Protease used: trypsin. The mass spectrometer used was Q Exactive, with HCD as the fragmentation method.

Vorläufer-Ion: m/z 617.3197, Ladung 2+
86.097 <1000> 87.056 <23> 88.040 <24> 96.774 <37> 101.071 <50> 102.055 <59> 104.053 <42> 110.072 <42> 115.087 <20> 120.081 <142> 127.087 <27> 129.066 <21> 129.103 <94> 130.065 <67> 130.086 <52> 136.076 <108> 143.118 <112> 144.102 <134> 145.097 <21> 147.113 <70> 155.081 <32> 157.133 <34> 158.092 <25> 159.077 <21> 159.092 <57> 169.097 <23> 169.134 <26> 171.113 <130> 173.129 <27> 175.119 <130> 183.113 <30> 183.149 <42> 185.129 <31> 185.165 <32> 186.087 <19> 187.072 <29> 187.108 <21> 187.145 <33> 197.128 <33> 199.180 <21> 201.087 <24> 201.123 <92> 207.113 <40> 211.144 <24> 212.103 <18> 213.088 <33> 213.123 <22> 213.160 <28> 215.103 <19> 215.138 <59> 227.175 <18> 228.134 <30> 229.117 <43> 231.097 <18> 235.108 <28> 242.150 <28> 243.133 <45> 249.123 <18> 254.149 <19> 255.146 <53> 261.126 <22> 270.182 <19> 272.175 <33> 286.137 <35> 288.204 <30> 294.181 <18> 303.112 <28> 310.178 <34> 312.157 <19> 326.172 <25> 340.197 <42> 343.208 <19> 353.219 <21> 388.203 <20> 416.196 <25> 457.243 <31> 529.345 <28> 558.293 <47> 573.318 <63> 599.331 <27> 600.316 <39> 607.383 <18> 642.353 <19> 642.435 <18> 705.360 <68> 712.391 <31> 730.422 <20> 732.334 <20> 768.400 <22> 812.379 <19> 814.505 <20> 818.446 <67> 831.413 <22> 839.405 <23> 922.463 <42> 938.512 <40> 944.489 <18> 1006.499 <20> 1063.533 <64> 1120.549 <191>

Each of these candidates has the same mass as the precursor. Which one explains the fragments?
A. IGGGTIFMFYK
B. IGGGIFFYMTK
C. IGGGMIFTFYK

Choice C, IGGGMIFTFYK. The counts of b and y ions that match are 8 for A, 6 for B and 12 for C.

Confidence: 0.99
Interpreted peaks: 86.097 = imm(L/I); 104.053 = imm(M); 120.081 = imm(F); 129.103 = y1-H2O; 130.086 = y1-NH3; 136.076 = imm(Y); 143.118 = a2; 147.113 = y1; 171.113 = b2; 228.134 = b3; 249.123 = int FT; 303.112 = int GGGM; 310.178 = y2; 388.203 = a5; 416.196 = b5; 457.243 = y3; 558.293 = y4; 705.360 = y5; 818.446 = y6; 1006.499 = y8; 1063.533 = y9; 1120.549 = y10